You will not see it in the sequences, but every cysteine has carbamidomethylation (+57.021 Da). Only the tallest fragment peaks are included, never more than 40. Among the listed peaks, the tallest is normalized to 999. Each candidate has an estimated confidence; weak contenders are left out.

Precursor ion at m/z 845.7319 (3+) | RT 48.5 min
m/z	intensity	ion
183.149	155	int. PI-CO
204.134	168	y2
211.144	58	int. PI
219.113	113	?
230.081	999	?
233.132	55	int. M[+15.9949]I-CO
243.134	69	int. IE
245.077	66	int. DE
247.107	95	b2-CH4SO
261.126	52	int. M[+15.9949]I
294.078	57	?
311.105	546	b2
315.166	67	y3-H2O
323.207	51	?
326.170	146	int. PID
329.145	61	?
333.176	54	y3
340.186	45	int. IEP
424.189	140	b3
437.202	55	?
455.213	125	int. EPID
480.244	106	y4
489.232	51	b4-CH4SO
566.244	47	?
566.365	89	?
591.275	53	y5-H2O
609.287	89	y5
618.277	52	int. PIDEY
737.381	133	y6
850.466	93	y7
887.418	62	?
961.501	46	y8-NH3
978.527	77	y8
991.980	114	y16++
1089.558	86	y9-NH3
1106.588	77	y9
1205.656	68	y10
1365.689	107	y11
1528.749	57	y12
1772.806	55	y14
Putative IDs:
1. YM[+15.9949]IEPIDEYCVQQLKEFEGK, 0.99
Mods: oxidation on M2; Calculated mass: 2534.1709 Da; Precursor mass error: +1.2 ppm; Cleavages seen: 15 of 19; Source protein: Heat shock protein HSP 90-alpha (HSP90AA1, P07900); Species: Homo sapiens

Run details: Sample source (organism): Homo sapiens. Experimental condition: material: lung tissue; clinical group: lung squamous cell carcinoma tumor; method: label-free LC-MS/MS, Q Exactive, basic reversed-phase fractionation; fraction: bRPLC fraction 06. Fragmentation type: HCD.